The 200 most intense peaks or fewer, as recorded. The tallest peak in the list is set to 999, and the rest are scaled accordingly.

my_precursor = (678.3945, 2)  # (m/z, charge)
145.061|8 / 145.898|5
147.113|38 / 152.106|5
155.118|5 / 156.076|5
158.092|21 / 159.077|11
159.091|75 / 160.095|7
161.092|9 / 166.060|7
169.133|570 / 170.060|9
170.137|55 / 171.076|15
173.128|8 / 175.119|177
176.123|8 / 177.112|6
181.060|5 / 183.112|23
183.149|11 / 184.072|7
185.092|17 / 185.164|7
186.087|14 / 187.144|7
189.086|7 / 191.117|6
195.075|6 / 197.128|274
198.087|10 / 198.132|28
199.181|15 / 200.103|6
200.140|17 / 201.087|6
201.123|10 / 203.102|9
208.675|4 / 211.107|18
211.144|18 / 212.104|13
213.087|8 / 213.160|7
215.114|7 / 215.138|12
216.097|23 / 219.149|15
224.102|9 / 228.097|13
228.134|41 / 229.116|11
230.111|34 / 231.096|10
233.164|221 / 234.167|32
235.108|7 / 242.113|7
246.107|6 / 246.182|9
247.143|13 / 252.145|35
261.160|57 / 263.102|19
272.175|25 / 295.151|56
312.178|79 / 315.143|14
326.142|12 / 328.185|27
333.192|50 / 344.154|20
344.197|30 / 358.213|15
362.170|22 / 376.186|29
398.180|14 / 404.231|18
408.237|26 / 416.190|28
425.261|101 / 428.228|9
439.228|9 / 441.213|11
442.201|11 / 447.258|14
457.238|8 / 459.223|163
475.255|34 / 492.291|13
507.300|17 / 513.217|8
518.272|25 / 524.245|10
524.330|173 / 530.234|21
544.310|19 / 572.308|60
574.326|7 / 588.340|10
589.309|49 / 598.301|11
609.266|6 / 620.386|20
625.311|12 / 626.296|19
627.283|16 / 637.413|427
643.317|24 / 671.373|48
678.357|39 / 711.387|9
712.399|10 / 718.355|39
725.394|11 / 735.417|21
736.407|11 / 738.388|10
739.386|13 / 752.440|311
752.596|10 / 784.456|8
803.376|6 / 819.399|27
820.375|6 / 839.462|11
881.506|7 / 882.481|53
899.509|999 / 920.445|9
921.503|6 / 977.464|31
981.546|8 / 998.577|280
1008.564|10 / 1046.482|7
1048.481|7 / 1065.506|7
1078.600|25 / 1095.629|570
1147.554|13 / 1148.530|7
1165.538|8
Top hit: FLPVFDIVIHR 0.99
Formula: C67H102N16O14 | Matched intensity: 78% | Backbone bonds with an ion: 9 of 10 | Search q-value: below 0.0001 | Protein match: Mediator of RNA polymerase II transcription subunit 23 (MED23, Q9ULK4) | Residues: 963-973 | Precursor neutral mass: 1354.774 Da | Residues whose order the peaks leave open: F1-L2
Labelled peaks: y1-17 (158.09) | internal-PV-28 (169.13) | internal-PV-28 isotope (170.14) | y1 (175.12) | y1 isotope (176.12) | internal-LP-28 (183.15) | internal-IV-28 (185.16) | internal-PV (197.13) | internal-PV isotope (198.13) | internal-DI-28 (201.12) | internal-LP (211.14) | internal-IV (213.16) | internal-VF-28 (219.15) | internal-DI (229.12) | a2 (233.16) | a2 isotope (234.17) | internal-FD-28 (235.11) | internal-VF (247.14) | b2 (261.16) | internal-FD (263.10) | y2-17 (295.15) | y2 (312.18) | internal-DIV (328.19) | internal-PVF (344.20) | b3 (358.21) | internal-VFD (362.17) | internal-FDI (376.19) | y3-17 (408.24) | y3 (425.26) | internal-PVFD (459.22) | internal-VFDI (475.26) | y4-17 (507.30) | y4 (524.33) | internal-PVFDI (572.31) | y5-17 (620.39) | y5 (637.41) | internal-PVFDIV (671.37) | y6-17 (735.42) | y6 (752.44) | y7-18 (881.51) | y7-17 (882.48) | y7 (899.51) | y8-17 (981.55) | y8 (998.58) | y9-17 (1078.60) | y9 (1095.63)

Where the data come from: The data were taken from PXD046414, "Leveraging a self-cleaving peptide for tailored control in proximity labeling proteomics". Material from Homo sapiens was analysed. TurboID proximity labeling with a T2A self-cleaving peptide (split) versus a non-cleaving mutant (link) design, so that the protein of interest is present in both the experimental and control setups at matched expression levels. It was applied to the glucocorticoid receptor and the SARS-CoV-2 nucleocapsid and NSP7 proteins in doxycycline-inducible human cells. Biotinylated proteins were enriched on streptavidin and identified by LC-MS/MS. The enzyme used for digestion was trypsin. Acquired on Q Exactive HF. Fragment peaks have been charge-reduced to 1+ wherever their charge could be determined.